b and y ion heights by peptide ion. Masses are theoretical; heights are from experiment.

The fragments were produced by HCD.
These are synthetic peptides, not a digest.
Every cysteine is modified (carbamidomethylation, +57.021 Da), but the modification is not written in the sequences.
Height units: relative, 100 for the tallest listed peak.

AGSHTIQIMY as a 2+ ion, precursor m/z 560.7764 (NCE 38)
129.066	2	b2
182.081	58	y1
284.148	3	b6^2+
313.122	18	y2
348.177	8	b7^2+
353.157	15	b4
426.206	8	y3
454.204	38	b5
567.289	41	b6
667.348	10	y5
695.347	100	b7
808.431	30	b8
939.472	2	b9

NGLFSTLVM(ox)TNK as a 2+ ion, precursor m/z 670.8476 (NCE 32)
147.113	5	y1
172.072	63	b2
261.156	8	y2
285.156	100	b3
362.203	12	y3
432.224	4	b4
509.239	23	y4
608.307	23	y5
721.391	16	y6
822.439	23	y7
909.471	56	y8
1056.539	62	y9
1169.623	2	y10
1226.645	1	y11

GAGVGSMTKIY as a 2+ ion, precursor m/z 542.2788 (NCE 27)
129.066	14	b2
182.081	60	y1
186.087	42	b3
285.156	37	b4
295.165	17	y2
328.178	1	y5^2+
342.177	7	b5
371.694	1	y6^2+
395.200	7	b9^2+
400.205	1	y7^2+
423.260	14	y3
429.209	3	b6
449.739	4	y8^2+
451.742	2	b10^2+
478.250	2	y9^2+
513.768	1	y10^2+
524.308	13	y4
560.250	4	b7
655.348	11	y5
742.380	17	y6
789.392	21	b9
799.402	100	y7
898.470	6	y8
902.476	30	b10
955.492	12	y9

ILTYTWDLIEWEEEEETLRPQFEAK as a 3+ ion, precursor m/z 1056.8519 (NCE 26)
147.113	9	y1
218.150	15	y2
227.175	92	b2
328.223	53	b3
360.190	11	y6^2+
592.334	9	b5
719.372	29	y6
803.391	14	y13^2+
867.913	24	y14^2+
875.473	24	y7
893.440	22	b7
960.952	45	y15^2+
1025.474	100	y16^2+
1082.016	78	y17^2+
1138.558	49	y18^2+
1196.071	64	y19^2+
1289.111	75	y20^2+
1339.635	93	y21^2+
1471.690	61	y23^2+
1476.733	18	y12

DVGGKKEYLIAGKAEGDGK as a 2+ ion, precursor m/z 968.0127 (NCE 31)
147.113	5	y1
204.134	45	y2
215.103	17	b2
272.124	7	b3
319.161	15	y3
329.146	18	b4
376.183	72	y4
457.241	24	b5
505.225	45	y5
576.262	69	y6
585.336	35	b6
680.385	8	b13^2+
704.357	21	y7
714.378	43	b7
715.904	9	b14^2+
739.896	8	y14^2+
761.379	78	y8
780.425	12	b15^2+
803.944	13	y15^2+
808.936	10	b16^2+
832.416	100	y9
860.965	40	y17^2+
866.449	49	b17^2+
877.441	28	b8
894.960	8	b18^2+
910.499	46	y18^2+
945.500	60	y10
990.525	33	b9
1058.584	36	y11
1103.609	39	b10
1174.647	24	b11
1221.647	37	y12
1231.668	5	b12
1350.690	39	y13
1359.763	11	b13
1430.800	9	b14
1478.785	30	y14
1559.843	10	b15

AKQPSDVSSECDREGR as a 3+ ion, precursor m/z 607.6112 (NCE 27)
200.139	15	b2
232.140	1	y2
259.146	1	y4^2+
328.198	17	b3
396.674	1	y6^2+
461.196	1	y7^2+
504.712	1	y8^2+
517.284	1	y4
548.228	5	y9^2+
595.261	1	b11^2+
597.762	7	y10^2+
627.310	1	b6
655.276	1	y11^2+
698.792	4	y12^2+
747.318	100	y13^2+
795.347	1	b14^2+
811.347	24	y14^2+

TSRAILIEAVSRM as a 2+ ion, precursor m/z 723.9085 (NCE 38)
150.058	38	y1
189.087	26	b2
345.188	57	b3
393.191	19	y3
442.764	20	b8^2+
478.282	17	b9^2+
529.309	25	b5
563.297	57	y5
629.869	24	y11^2+
642.393	40	b6
649.383	44	b12^2+
673.385	21	y12^2+
692.340	43	y6
755.477	38	b7
805.424	80	y7
884.520	65	b8
918.508	100	y8
955.557	61	b9
1031.592	49	y9
1054.625	14	b10
1102.629	63	y10
1141.658	16	b11

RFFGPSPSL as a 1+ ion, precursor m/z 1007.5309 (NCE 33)
304.177	16	b2
316.187	100	y3
451.245	20	b3
500.271	27	y5
508.267	25	b4
557.293	26	y6
605.319	9	b5
692.352	32	b6
704.361	11	y7
851.430	13	y8
876.436	41	b8

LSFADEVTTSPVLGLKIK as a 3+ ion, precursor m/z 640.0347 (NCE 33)
147.113	11	y1
201.123	57	b2
260.197	13	y2
336.244	3	y6^2+
348.192	5	b3
388.292	19	y3
419.229	5	b4
434.305	38	y8^2+
477.821	16	y9^2+
501.376	5	y4
528.345	4	y10^2+
534.256	12	b5
558.397	44	y5
578.869	18	y11^2+
628.403	14	y12^2+
663.298	9	b6
671.481	52	y6
692.924	11	y13^2+
750.438	25	y14^2+
762.367	8	b7
770.550	13	y7
785.956	26	y15^2+
859.490	24	y16^2+
867.603	100	y8
903.006	27	y17^2+
954.635	45	y9
1055.682	43	y10
1156.730	75	y11
1255.798	15	y12
1384.841	3	y13
1499.868	3	y14